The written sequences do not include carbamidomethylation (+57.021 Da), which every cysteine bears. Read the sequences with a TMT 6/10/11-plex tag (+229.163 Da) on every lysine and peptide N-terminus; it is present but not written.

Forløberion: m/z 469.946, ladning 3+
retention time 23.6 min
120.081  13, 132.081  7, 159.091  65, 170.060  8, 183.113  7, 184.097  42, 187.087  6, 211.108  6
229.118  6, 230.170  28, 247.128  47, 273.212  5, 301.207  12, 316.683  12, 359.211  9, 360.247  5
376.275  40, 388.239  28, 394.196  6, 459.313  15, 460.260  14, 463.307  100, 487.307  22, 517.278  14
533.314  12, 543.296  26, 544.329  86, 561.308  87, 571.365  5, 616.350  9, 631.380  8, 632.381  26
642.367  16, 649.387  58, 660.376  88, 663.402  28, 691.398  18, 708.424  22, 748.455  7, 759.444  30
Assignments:
* 376.275 = y1
* 463.307 = y2
* 649.387 = y3
* 748.455 = y4
* 359.211 = b1
* 460.260 = b2
* 561.308 = b3
* 660.376 = b4
* 759.444 = b5
* 631.380 = y3-H2O
* 316.683 = y3-NH3++
* 543.296 = b3-H2O
* 642.367 = b4-H2O
* 533.314 = a3
* 632.381 = a4
* 159.091 = imm(W)
* 230.170 = intact tag
Peptide: ETTVVWSK [99%]
PTMs: only the fixed ones
Formula: C59[13C]8H108N12[15N]2O18
Intensity explained: 60%
Bonds covered: 7 of 7
Stretches of unproven order: none

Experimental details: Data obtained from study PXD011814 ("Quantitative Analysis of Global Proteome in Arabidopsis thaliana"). Material from Arabidopsis thaliana was analysed. Liquid nitrogen grinding, urea lysis, TCA precipitation, trypsin digestion, TMT 6-plex labelling, high pH RP-HPLC into 18 fractions, nanoLC-MS/MS on Q Exactive with EASY-nLC 1000. Conditions of this sample: material: seedling. Peptides were generated by digestion with trypsin. Precursors were fragmented using HCD; instrument: Q Exactive.